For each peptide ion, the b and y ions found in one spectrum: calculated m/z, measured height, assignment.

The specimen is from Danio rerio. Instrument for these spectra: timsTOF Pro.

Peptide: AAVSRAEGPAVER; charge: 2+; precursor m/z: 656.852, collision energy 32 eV
485.283 : 317 (b5)
556.320 : 485 (b6)
571.320 : 198 (y5)
628.341 : 999 (y6)
685.363 : 99 (b7)
742.384 : 277 (b8)
757.384 : 129 (y7)
828.421 : 188 (y8)
839.437 : 336 (b9)
910.474 : 198 (b10)
1009.543 : 218 (b11)
1138.585 : 89 (b12)

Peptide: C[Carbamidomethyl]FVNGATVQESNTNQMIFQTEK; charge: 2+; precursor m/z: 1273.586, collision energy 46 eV
308.106 : 282 (b2)
377.203 : 999 (y3)
407.175 : 221 (b3)
505.262 : 663 (y4)
521.218 : 458 (b4)
578.239 : 328 (b5)
649.276 : 557 (b6)
652.330 : 610 (y5)
750.324 : 305 (b7)
765.414 : 107 (y6)
849.392 : 351 (b8)
896.455 : 153 (y7)
977.451 : 366 (b9)
1024.513 : 244 (y8)
1106.494 : 175 (b10)
1138.556 : 122 (y9)
1193.526 : 191 (b11)
1239.604 : 275 (y10)
1353.647 : 320 (y11)
1697.780 : 229 (y14)

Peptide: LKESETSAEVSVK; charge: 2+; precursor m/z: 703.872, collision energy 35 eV
242.186 : 833 (b2)
333.213 : 726 (y3)
371.229 : 605 (b3)
432.282 : 741 (y4)
458.261 : 999 (b4)
561.324 : 863 (y5)
587.304 : 741 (b5)
632.361 : 757 (y6)
688.351 : 197 (b6)
719.393 : 696 (y7)
775.383 : 197 (b7)
820.441 : 833 (y8)
846.420 : 530 (b8)
949.484 : 515 (y9)
975.463 : 969 (b9)
1036.516 : 681 (y10)
1074.531 : 151 (b10)
1161.563 : 409 (b11)
1165.558 : 545 (y11)
1260.632 : 182 (b12)

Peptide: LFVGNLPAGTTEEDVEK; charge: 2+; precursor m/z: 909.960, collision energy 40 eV
261.160 : 175 (b2)
276.155 : 42 (y2)
360.228 : 229 (b3)
375.224 : 129 (y3)
417.250 : 46 (b4)
490.251 : 87 (y4)
531.293 : 208 (b5)
619.293 : 146 (y5)
644.377 : 999 (b6)
748.336 : 179 (y6)
812.466 : 166 (b8)
849.384 : 229 (y7)
869.488 : 42 (b9)
950.431 : 54 (y8)
970.536 : 270 (b10)
1007.453 : 133 (y9)
1078.490 : 166 (y10)
1175.543 : 333 (y11)
1288.627 : 146 (y12)
1459.691 : 150 (y14)

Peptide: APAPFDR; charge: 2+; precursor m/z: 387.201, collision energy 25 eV
290.146 : 51 (y2)
337.187 : 13 (b4)
437.214 : 171 (y3)
534.267 : 999 (y4)
605.304 : 554 (y5)
702.357 : 163 (y6)

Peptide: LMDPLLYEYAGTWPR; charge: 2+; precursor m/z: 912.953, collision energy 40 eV
245.132 : 240 (b2)
272.172 : 607 (y2)
360.159 : 459 (b3)
457.212 : 444 (b4)
458.251 : 394 (y3)
559.299 : 124 (y4)
570.296 : 451 (b5)
616.320 : 999 (y5)
683.380 : 717 (b6)
687.357 : 409 (y6)
846.443 : 154 (b7)
850.421 : 865 (y7)
975.486 : 55 (b8)
979.463 : 682 (y8)
1138.549 : 131 (b9)
1142.526 : 471 (y9)
1209.586 : 79 (b10)
1255.611 : 57 (y10)
1367.655 : 117 (b12)
1368.695 : 22 (y11)
1465.747 : 114 (y12)
1580.774 : 25 (y13)

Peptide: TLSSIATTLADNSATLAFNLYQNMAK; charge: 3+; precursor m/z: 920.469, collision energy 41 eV
215.139 : 579 (b2)
302.171 : 828 (b3)
349.190 : 605 (y3)
389.203 : 118 (b4)
434.223 : 592 (y7^2)
463.233 : 408 (y4)
502.287 : 131 (b5)
573.324 : 302 (b6)
591.292 : 145 (y5)
656.840 : 999 (y11^2)
674.372 : 145 (b7)
707.363 : 802 (y12^2)
754.355 : 841 (y6)
775.420 : 592 (b8)
843.419 : 223 (y15^2)
867.439 : 276 (y7)
888.504 : 263 (b9)
959.541 : 473 (b10)
981.482 : 118 (y8)
992.993 : 421 (y18^2)
1043.517 : 644 (y19^2)
1074.568 : 118 (b11)
1128.551 : 131 (y9)
1129.560 : 315 (y21^2)
1199.588 : 289 (y10)
1413.719 : 118 (y12)

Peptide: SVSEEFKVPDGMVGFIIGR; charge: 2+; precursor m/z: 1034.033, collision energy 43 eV
345.224 : 680 (y3)
532.225 : 521 (b5)
605.377 : 159 (y5)
662.398 : 825 (y6)
679.293 : 391 (b6)
761.467 : 145 (y7)
807.388 : 767 (b7)
892.507 : 405 (y8)
906.457 : 999 (b8)
949.529 : 130 (y9)
1003.509 : 145 (b9)
1118.536 : 319 (b10)
1161.609 : 492 (y11)
1260.677 : 159 (y12)
1388.772 : 159 (y13)

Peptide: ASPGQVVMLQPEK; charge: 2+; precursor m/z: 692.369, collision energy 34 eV
276.155 : 233 (y2)
313.151 : 253 (b4)
373.208 : 999 (y3)
441.209 : 480 (b5)
501.267 : 446 (y4)
540.278 : 93 (b6)
614.351 : 193 (y5)
639.346 : 140 (b7)
745.391 : 273 (y6)
770.387 : 140 (b8)
844.460 : 539 (y7)
943.528 : 220 (y8)
1071.587 : 233 (y9)
1128.608 : 220 (y10)
1225.661 : 213 (y11)
1237.625 : 186 (b12)

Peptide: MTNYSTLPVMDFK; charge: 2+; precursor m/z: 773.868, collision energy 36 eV
233.095 : 494 (b2)
294.181 : 471 (y2)
347.138 : 999 (b3)
409.208 : 460 (y3)
510.202 : 662 (b4)
540.249 : 247 (y4)
597.234 : 427 (b5)
639.317 : 236 (y5)
698.281 : 101 (b6)
736.370 : 225 (y6)
811.365 : 247 (b7)
849.454 : 202 (y7)
950.502 : 270 (y8)
1007.487 : 112 (b9)
1037.534 : 573 (y9)
1200.597 : 505 (y10)